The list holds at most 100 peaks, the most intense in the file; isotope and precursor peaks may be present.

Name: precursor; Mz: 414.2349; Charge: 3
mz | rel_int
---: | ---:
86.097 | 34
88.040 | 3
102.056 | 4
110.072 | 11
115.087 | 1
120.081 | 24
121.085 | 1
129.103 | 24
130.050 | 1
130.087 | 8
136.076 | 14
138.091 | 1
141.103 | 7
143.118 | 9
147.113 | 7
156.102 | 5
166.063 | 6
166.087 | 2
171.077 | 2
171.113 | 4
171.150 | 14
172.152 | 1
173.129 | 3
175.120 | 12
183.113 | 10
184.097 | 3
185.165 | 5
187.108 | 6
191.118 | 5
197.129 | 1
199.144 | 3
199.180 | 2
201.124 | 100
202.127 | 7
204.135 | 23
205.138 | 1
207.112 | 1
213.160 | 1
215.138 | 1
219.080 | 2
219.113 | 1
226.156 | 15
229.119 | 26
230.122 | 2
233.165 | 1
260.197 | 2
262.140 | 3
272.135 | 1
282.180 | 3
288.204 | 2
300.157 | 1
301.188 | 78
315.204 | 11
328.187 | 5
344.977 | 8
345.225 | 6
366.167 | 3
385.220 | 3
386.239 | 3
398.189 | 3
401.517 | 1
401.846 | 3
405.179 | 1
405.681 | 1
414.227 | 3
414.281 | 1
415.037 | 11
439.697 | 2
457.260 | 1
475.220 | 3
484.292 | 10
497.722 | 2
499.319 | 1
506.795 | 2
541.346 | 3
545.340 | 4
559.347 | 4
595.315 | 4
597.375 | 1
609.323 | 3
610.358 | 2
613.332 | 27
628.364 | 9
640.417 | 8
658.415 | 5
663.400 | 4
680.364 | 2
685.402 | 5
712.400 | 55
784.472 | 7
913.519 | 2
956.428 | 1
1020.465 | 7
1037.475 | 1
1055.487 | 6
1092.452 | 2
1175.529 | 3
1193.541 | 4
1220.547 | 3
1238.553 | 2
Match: DLVEVLRD(+57.02)PK (confidence 0.40) / DLVEVLRDPK(+57.02) (confidence 0.15)
Same sequence; the site is what is uncertain.
Interpreted peaks, assuming the first: imm L/I 86.10; a1 88.04; imm E 102.06; y1-H2O 129.10; y1-NH3 130.09; y1 147.11; a2 201.12; a2 iso1 202.13; y2-H2O 226.16; b2 229.12; b2 iso1 230.12; b3 328.19; y7 2+ 457.26; y8 2+ 506.80; y5 685.40; y6 784.47; y7 913.52

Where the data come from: The sample derives from Sordaria macrospora. Conditions of this sample: material: mycelium; medium: Sordaria Westergaard's medium with 50 nM biotin and 40 mg/L arginine; time: 4 days growth; treatment: biotin boost 10 µM, 30 min; extract: biotin affinity purification (Strep-Tactin). The digestion used trypsin. Acquisition was done on Q Exactive HF. Fragment peaks have been charge-reduced to 1+ wherever their charge could be determined.